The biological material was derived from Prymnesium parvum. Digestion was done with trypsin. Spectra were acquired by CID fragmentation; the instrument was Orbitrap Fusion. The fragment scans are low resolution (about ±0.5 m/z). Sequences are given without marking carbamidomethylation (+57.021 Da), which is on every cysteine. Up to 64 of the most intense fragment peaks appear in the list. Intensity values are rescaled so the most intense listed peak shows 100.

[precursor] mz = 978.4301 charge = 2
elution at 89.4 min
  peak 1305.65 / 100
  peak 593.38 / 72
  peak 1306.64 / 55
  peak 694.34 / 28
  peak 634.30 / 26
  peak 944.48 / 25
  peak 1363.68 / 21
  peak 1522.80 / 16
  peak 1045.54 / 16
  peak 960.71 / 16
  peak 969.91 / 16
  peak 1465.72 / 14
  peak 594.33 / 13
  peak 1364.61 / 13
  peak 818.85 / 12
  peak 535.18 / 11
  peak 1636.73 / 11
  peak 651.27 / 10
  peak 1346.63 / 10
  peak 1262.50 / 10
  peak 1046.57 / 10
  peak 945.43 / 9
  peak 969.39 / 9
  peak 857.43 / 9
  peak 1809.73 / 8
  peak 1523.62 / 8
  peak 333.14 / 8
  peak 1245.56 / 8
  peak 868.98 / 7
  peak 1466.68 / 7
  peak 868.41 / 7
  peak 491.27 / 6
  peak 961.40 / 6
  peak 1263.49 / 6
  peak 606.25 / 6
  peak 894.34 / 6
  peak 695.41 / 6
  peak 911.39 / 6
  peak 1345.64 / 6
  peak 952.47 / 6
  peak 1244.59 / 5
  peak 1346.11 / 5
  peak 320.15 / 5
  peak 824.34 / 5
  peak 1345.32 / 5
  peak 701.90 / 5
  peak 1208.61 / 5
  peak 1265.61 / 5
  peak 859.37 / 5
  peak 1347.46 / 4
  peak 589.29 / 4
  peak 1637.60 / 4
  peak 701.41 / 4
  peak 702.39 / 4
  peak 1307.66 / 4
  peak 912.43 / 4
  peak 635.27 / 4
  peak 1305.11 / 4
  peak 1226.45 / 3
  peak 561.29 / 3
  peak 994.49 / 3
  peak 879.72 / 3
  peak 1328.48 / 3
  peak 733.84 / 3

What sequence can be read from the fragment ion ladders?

The precursor's neutral mass is 1954.846 Da, given m/z 978.4301 and charge 2+.

y-ion series, C-terminus onward, starting at 19.018 (water plus a proton):
y2 333.14: +314.12 = a gap that may be K/Q + W (this step gives no order)
y4 593.38: +260.24 = a gap that may be E + M, or F + L/I, or L/I + M(+15.99), or P + Y (this step gives no order)
y5 694.34: +100.96 = T
y6 857.43: +163.09 = Y
y7 944.48: +87.05 = S
y8 1045.54: +101.06 = T
y9 1208.61: +163.07 = Y
y10 1305.65: +97.04 = P
y11 1465.72: +160.07 = C(+57.02)
y12 1522.80: +57.08 = G
y13 1636.73: +113.93 = N
Last y ion to MH+: 319.12 = a gap that may be R + Y (this step gives no order)

b ladder from the N-terminus, baseline proton = 1.007:
b ion 320.15: +319.14 = a gap that may be R + Y (this step gives no order)
b ion 491.27: +171.12 = a gap that may be G + N (this step gives no order)
b ion 651.27: +160.00 = C(+57.02)
b ion 911.39: +260.12 = a gap that may be E + M, or F + L/I, or L/I + M(+15.99), or P + Y (this step gives no order)
b ion 1262.50: +351.11 = a gap of unknown composition
b ion 1363.68: +101.18 = T
b ion 1809.73: +446.05 = a gap of unknown composition
From the last b ion to the whole peptide (MH+ - H2O): 128.11 = K/Q

From b 1809.73, y 333.14 and the neutral mass: 186.01 = W

Partial sequence: [319.14]NGCPYTSYT[260.24]W(K/Q).

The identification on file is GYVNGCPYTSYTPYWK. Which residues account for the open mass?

319.14 Da is GYV, whose residues add up to 319.153.
260.24 Da is PY, whose residues add up to 260.116.
Total: 1954.856 Da calculated, 1954.846 Da from the precursor.

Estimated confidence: confident, 99%
Fragment assignments: 333.14 (y2), 593.38 (y4), 694.34 (y5), 857.43 (y6), 944.48 (y7), 1045.54 (y8), 1208.61 (y9), 1305.65 (y10), 1465.72 (y11), 1522.80 (y12), 1636.73 (y13), 818.85 (y13^2), 868.41 (y14^2), 320.15 (b3), 491.27 (b5), 651.27 (b6), 911.39 (b8), 1262.50 (b11), 1363.68 (b12), 1809.73 (b15), 859.37 (y14-H2O^2), 634.30 (b6-NH3), 894.34 (b8-NH3), 994.49 (b9-H2O), 1244.59 (b11-H2O), 1245.56 (b11-NH3), 1345.64 (b12-H2O), 1346.63 (b12-NH3), 969.39 (p-H2O^2), 594.33 (y4 13C), 635.27 (b6-NH3 13C), 695.41 (y5 13C), 912.43 (b8 13C), 945.43 (y7 13C), 1046.57 (y8 13C), 1263.49 (b11 13C), 1306.64 (y10 13C), 1347.46 (b12-NH3 13C), 1364.61 (b12 13C), 1466.68 (y11 13C), 1523.62 (y12 13C), 1637.60 (y13 13C)